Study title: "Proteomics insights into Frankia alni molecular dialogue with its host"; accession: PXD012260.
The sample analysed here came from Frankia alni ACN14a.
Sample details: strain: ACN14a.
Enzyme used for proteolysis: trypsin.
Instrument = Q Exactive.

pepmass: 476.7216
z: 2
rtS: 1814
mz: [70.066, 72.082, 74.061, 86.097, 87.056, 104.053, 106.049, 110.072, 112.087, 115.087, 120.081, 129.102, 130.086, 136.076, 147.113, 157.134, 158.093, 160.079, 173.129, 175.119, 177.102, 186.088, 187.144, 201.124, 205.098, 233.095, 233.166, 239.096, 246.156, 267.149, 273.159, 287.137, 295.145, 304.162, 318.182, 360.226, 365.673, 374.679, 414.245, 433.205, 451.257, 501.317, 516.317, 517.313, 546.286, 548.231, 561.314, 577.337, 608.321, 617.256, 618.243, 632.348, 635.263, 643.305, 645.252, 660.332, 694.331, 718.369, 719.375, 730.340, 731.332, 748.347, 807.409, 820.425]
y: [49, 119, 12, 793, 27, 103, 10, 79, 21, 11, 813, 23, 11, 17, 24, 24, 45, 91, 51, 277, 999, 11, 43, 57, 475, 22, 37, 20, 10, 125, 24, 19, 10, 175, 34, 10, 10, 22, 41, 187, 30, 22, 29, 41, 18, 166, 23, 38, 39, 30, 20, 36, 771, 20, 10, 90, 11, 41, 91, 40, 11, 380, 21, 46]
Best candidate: GFLSDEER
Est. probability: 99%
Modified residues: none | Molecular formula: C40H61N11O16 | Calculated mass: 951.4298 Da | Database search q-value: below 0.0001 | From protein: DNA-directed RNA polymerase subunit beta' (rpoC, Q0RRS9) | Taxon: Frankia alni | Precursor neutral mass: 951.429 Da
Interpreted peaks:
mz,ion
86.097,imm L/I
112.087,imm R-NH3
120.081,imm F
158.093,y1-NH3
173.129,int. LS-CO
175.119,y1
177.102,a2
201.124,int. LS
205.098,b2
287.137,y2-NH3
304.162,y2
318.182,b3
365.673,y6-H2O++
374.679,y6++
433.205,y3
548.231,y4
617.256,y5-H2O
618.243,y5-NH3
635.263,y5
730.340,y6-H2O
748.347,y6